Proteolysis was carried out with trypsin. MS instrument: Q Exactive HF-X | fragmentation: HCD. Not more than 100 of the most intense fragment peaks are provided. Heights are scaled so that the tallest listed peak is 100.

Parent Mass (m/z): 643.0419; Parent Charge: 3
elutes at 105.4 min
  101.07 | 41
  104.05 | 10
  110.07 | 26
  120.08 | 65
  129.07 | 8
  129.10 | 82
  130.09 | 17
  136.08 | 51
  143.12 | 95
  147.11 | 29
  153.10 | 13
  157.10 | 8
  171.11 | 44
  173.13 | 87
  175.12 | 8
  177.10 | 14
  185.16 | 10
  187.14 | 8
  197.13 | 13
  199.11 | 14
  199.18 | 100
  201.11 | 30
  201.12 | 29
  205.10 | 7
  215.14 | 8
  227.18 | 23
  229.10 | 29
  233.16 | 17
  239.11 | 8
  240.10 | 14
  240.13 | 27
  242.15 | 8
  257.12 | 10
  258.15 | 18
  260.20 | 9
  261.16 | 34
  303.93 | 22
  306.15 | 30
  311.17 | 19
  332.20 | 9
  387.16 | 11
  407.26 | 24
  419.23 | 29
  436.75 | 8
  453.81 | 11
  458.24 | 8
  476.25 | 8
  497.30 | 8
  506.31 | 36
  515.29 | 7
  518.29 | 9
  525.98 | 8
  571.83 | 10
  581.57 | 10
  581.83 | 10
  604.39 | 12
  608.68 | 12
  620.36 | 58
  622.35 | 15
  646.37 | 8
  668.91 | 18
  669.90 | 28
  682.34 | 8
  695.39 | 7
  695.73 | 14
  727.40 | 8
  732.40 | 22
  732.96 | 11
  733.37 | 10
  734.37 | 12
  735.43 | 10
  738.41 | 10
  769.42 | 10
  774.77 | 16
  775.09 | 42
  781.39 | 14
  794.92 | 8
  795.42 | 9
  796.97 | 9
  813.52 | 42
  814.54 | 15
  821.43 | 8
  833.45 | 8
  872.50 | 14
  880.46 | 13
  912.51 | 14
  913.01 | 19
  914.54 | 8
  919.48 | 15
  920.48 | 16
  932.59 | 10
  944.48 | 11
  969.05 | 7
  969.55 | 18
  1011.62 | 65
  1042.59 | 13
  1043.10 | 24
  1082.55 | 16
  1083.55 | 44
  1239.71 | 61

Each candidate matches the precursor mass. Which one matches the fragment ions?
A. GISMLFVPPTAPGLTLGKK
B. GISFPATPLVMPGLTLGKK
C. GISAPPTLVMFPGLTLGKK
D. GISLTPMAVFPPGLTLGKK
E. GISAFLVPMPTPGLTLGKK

Candidate E. The counts of b and y ions that match are 5 for A, 5 for B, 5 for C, 5 for D and 12 for E.

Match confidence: very strong
Ion assignments: a2 143.12 | y1-H2O 129.10 | imm. F 120.08 | y10 1011.62 | y12 1239.71 | y12++ 620.36 | b2 171.11 | y8 813.52 | y10++ 506.31 | SAF internal 306.15 | y1 147.11 | ISAF internal 419.23 | y13++ 669.90 | b3-H2O 240.13 | y8++ 407.26 | b4-H2O 311.17 | b3 258.15 | y1-NH3 130.09 | b2-H2O 153.10 | y11++ 571.83 | imm. M 104.05 | AFL internal 332.20 | b5 476.25 | y10-H2O++ 497.30 | b5-H2O 458.24